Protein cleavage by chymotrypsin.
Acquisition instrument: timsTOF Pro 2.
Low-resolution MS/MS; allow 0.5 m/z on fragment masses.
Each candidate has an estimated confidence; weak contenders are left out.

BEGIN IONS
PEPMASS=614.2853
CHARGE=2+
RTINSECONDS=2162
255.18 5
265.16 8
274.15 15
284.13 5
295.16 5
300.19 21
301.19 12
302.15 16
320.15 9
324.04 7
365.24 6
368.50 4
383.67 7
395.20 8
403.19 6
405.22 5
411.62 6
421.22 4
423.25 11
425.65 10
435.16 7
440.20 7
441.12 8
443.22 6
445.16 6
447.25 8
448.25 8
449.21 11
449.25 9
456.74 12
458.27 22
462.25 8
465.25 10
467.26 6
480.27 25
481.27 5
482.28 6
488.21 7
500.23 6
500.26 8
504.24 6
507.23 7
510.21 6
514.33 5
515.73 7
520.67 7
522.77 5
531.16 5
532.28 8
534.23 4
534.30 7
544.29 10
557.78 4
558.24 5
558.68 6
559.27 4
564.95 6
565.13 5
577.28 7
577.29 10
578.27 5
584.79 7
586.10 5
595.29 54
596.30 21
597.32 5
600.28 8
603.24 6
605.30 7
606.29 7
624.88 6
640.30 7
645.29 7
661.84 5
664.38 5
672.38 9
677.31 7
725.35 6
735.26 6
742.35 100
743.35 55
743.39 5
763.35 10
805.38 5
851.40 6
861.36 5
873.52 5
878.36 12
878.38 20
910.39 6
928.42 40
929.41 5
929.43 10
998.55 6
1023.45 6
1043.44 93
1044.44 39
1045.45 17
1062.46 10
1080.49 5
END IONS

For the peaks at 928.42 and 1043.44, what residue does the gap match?
Observed difference: 115.02. Matching residue: aspartate (D). Residue mass: 115.03.

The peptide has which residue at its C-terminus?
Phenylalanine (F)

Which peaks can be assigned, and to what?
[(295.16, "y2 +EF"), (423.25, "y3 +K"), (480.27, "y4 +G"), (595.29, "y5 +D"), (742.35, "y6 +F"), (928.42, "y7 +W"), (1043.44, "y8 +D"), (300.19, "b3 +AID"), (805.38, "b7"), (1062.46, "b9 +KE"), (405.22, "y3-H2O"), (462.25, "y4-H2O"), (577.29, "y5-H2O"), (725.35, "y6-NH3"), (910.39, "y7-H2O"), (458.27, "a4"), (481.27, "y4 13C"), (596.30, "y5 13C"), (743.35, "y6 13C"), (929.41, "y7 13C"), (1044.44, "y8 13C")]

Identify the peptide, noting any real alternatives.
AIDWFDGKEF 0.99

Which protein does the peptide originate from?
RNA-binding protein FUS (FUS, P35637), residues 350 to 359 (shared; other genes: 1).